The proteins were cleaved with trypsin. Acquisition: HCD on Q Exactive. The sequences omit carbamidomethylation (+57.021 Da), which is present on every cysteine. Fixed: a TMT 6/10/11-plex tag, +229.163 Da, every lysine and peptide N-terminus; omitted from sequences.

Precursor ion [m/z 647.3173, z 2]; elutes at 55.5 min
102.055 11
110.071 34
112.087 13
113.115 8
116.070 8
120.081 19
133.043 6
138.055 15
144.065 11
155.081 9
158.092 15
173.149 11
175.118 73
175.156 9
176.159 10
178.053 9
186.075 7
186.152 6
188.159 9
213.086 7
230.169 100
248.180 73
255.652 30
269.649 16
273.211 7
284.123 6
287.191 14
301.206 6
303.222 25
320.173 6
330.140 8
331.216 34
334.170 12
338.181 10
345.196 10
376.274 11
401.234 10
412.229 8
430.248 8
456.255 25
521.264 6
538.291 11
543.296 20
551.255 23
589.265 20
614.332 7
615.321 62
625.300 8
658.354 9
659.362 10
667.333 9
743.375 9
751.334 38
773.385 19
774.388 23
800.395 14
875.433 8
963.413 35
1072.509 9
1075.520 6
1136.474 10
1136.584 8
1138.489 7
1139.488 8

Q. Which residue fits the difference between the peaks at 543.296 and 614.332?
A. Spacing 71.036 -> alanine (A), residue mass 71.037.

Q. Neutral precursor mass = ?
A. Neutral mass: 1292.620 Da; formula: (m/z − 1.00728) × 2.

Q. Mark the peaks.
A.
- 230.169: tag ion
- 175.118: y1
- 751.334: y7
- 963.413: y9
- 331.216: b1
- 303.222: a1
- 551.255: y5
- 543.296: b3
- 120.081: imm(F)
- 158.092: y1-NH3
- 800.395: b6
- 112.087: imm(R-NH3)
- 102.055: imm(E)
- 743.375: b5
- 330.140: y3-NH3
- 614.332: b4
- 284.123: internal PDA

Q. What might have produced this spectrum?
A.
1. TPDAEGFGDR (confidence 0.99)

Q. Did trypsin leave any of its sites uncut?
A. None present.

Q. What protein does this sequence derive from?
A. Ankyrin repeat domain-containing protein 27 (Ankrd27, Q3UMR0), residues 371 to 380.